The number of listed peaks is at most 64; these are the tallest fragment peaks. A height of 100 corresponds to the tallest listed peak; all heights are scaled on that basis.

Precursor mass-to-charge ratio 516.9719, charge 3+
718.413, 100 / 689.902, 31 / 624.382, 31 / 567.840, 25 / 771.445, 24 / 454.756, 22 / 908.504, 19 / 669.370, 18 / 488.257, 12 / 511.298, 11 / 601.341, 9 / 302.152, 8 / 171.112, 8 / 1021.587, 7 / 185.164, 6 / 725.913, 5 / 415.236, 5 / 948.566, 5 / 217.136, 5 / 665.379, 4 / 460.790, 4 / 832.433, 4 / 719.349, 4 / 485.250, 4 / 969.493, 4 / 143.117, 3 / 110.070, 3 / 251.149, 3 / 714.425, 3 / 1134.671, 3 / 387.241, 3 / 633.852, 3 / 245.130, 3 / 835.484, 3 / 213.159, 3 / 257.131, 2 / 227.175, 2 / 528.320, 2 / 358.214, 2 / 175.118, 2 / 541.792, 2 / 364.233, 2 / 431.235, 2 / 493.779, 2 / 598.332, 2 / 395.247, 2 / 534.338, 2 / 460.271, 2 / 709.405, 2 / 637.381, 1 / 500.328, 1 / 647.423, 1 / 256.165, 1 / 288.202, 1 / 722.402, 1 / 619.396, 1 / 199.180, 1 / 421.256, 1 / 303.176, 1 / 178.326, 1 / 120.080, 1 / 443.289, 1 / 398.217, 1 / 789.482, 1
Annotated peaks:
175.118: y1+ +R
303.176: y2+ +Q
431.235: y3+ +Q
488.257: y4+ +G
601.341: y5+ +L
714.425: y6+ +L
771.445: y7+ +G
908.504: y8+ +H
454.756: y8++
1021.587: y9+ +L
511.298: y9++
1134.671: y10+ +L
567.840: y10++
624.382: y11++ +I
689.902: y12++ +M
460.271: y12+++
718.413: y13++ +G
171.112: b2+ +LG
302.152: b3+ +M
415.236: b4+ +I
528.320: b5+ +L
835.484: b8+ +LHG
948.566: b9+ +L
143.117: a2+
387.241: a4+
500.328: a5+
199.180: IL-CO internal
217.136: MI-CO internal
227.175: IL internal
245.130: MI internal
251.149: LH internal
358.214: MIL internal
364.233: LLH internal
421.256: LLHG internal
110.070: immonium H
Peptide matches:
  LGMILLHGLLGQQR | 99%
Mods: none
Formula: C69H121N21O17S
Calculated mass: 1547.8970 Da
Error: -2.0 ppm
Bond coverage: 13 of 13
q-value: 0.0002
Measured neutral mass: 1547.894 Da
Order taken from the database: none

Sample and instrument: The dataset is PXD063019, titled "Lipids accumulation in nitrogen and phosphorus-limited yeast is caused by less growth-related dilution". The study's record names Yarrowia lipolytica and Rhodotorula toruloides. Sample conditions: strain: IFO0880; material: cells; method: label-free data-dependent acquisition, Orbitrap Fusion Lumos. Digestion: trypsin. Fragmentation | HCD.